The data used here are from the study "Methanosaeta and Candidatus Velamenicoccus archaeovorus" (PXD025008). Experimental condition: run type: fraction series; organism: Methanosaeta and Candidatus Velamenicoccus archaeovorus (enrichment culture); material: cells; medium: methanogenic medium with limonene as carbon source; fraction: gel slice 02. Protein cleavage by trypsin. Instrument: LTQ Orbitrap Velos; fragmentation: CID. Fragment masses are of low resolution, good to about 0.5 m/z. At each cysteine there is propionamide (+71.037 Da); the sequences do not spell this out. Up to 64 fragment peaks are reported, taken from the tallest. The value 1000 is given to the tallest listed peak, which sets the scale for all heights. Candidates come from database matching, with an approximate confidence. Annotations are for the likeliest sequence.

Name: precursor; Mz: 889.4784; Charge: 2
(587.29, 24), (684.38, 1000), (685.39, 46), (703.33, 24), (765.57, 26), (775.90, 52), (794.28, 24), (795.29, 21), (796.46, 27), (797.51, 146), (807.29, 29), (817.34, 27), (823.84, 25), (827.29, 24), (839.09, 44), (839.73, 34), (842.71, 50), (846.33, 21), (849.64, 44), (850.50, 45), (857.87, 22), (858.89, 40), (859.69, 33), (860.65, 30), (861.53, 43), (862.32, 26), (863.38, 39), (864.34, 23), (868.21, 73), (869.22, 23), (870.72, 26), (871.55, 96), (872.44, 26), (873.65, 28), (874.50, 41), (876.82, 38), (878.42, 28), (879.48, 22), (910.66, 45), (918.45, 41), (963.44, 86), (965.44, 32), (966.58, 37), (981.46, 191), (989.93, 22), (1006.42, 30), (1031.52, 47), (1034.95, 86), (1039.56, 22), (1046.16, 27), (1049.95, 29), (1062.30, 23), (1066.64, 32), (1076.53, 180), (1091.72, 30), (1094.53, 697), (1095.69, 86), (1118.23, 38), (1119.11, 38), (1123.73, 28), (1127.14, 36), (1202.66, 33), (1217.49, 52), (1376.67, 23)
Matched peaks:
ion	m/z
y5	587.29
y6 +P	684.38
y7 +I	797.51
y9 +EL	1039.56
y10 +Y	1202.66
b8	981.46
b9 +I	1094.53
b12 +PGQ	1376.67
b8-H2O	963.44
b9-H2O	1076.53
y6+i	685.39
b9+i	1095.69
Top hit: SFIVEYELIPGQVQR (very strong, 99%)
Mods: none; Cleavages seen: 6 of 14; Precursor neutral mass: 1776.942 Da